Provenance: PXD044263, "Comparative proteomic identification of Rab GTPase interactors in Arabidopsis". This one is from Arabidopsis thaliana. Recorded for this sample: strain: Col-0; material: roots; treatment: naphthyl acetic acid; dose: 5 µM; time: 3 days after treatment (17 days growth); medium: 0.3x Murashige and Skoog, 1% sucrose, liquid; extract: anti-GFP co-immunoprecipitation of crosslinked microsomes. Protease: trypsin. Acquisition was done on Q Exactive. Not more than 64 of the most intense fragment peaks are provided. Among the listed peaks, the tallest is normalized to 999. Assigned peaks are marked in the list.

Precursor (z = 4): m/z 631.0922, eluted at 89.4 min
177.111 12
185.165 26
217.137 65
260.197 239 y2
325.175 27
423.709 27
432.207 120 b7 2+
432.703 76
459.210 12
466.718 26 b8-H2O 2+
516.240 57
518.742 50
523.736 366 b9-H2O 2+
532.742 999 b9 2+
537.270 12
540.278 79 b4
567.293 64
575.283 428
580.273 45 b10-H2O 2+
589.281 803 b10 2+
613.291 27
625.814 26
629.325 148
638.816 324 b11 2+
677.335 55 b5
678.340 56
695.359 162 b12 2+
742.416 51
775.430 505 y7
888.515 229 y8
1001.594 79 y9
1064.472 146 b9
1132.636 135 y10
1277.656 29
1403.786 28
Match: (+26.02)-ELRDHADSNIVIMLIGNKTDLK (leaning, 70%); or anything else (doubtful, 30%)
Measured neutral mass: 2520.340 Da